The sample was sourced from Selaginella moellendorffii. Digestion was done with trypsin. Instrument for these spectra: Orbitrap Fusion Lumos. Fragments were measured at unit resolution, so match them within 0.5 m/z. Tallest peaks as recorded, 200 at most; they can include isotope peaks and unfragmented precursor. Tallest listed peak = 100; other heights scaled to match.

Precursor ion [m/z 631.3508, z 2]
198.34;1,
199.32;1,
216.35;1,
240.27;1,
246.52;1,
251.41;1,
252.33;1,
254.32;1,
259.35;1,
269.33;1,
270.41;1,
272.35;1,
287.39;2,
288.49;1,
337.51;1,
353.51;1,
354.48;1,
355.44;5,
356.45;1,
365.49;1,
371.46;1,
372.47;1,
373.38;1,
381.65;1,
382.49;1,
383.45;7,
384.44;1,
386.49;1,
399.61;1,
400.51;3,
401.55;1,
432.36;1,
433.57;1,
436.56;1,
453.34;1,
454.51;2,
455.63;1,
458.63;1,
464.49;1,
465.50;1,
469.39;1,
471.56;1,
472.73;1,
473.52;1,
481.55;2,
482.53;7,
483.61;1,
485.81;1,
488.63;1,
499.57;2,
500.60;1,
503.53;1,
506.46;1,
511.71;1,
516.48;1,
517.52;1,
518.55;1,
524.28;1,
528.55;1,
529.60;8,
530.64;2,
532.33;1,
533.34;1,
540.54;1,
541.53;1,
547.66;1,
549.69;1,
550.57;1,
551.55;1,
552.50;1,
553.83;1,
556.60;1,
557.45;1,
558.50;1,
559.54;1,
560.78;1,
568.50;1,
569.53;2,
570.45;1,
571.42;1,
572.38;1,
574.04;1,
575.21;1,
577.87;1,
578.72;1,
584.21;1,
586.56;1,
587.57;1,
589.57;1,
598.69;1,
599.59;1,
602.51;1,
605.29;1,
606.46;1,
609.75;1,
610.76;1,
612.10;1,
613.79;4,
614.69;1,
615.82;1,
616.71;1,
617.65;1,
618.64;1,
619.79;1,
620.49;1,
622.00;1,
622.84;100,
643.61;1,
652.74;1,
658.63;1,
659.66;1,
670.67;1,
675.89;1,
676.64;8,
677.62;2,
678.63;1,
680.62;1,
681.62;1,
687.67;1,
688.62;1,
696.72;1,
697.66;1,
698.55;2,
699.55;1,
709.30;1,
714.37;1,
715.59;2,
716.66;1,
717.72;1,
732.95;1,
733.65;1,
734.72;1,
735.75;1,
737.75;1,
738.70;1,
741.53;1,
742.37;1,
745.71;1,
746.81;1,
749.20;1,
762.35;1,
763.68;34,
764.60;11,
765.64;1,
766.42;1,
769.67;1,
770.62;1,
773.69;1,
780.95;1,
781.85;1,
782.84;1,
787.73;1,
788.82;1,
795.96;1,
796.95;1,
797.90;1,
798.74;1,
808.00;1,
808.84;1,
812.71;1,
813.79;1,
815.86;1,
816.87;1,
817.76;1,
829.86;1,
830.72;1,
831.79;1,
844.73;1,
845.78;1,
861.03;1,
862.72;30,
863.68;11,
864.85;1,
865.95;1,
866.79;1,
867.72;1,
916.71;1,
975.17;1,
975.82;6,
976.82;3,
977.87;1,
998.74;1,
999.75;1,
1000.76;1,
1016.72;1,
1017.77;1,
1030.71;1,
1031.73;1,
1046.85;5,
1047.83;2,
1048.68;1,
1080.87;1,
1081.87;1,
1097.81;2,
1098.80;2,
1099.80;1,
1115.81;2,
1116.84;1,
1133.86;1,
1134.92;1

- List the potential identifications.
  QSAIVSFPWVK (confidence 0.99)

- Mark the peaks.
  622.84 [precursor-H2O(2+)], 763.68 [y6], 862.72 [y7], 863.68 [y7 iso1], 764.60 [y6 iso1], 529.60 [y4], 676.64 [y5], 383.45 [b4-NH3], 482.53 [b5-NH3], 975.82 [y8], 1046.85 [y9], 400.51 [b4], 976.82 [y8 iso1], 677.62 [y5 iso1], 1047.83 [y9 iso1], 569.53 [b6-NH3], 499.57 [b5], 530.64 [y4 iso1], 483.61 [b5-NH3 iso1], 384.44 [b4-NH3 iso1], 570.45 [b6-NH3 iso1], 500.60 [b5 iso1], 401.55 [b4 iso1]

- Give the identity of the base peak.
  m/z 622.84 = precursor-H2O(2+); the whole peptide after loss of water.

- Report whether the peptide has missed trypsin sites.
  Zero.